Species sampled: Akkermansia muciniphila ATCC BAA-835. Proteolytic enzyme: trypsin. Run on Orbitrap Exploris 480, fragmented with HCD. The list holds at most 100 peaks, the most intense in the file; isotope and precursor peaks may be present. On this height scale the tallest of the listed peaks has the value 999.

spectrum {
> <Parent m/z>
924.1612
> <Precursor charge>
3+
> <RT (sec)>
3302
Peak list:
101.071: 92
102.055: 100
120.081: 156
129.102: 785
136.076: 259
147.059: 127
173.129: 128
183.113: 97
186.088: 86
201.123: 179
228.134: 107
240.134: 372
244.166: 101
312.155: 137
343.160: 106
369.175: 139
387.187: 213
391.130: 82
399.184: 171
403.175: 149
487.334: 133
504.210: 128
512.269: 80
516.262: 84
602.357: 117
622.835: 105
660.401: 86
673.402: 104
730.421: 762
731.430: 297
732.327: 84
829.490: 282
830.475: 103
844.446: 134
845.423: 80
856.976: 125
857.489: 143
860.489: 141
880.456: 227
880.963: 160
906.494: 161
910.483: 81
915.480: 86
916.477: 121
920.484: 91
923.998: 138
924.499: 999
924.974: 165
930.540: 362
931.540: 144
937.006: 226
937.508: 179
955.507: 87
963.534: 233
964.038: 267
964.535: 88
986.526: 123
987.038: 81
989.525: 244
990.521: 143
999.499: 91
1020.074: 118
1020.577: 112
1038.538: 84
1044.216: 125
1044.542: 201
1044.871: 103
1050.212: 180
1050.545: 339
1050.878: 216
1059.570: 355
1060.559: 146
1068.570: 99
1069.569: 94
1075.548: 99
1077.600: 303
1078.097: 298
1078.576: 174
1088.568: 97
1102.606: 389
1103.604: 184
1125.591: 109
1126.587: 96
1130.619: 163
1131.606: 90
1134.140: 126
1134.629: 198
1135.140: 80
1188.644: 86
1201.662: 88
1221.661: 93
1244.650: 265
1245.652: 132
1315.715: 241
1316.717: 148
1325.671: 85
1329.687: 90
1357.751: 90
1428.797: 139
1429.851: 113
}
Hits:
1) ISEC[Propionamide]IDINVNGLLNVLEEASAAGVKK, 75%
Assigned peaks: 102.06: imm E; 129.10: y1-H2O; 173.13: a2; 183.11: b2-H2O; 201.12: b2; 228.13: internal-AGV; 312.16: b3-H2O; 343.16: internal-DIN; 391.13: internal-SEC[Propionamide]; 504.21: b4; 660.40: y7; 732.33: b6; 856.98: y17++; 860.49: y9; 963.53: y19++; 964.04: y19++ isotope; 964.54: y19++ 2nd isotope; 989.53: y10; 990.52: y10 isotope; 1020.07: y20++; 1020.58: y20++ isotope; 1068.57: y21-H2O++; 1077.60: y21++; 1078.10: y21++ isotope; 1102.61: y11; 1103.60: y11 isotope; 1134.14: y22++; 1201.66: y12; 1315.72: y13; 1316.72: y13 isotope; 1428.80: y14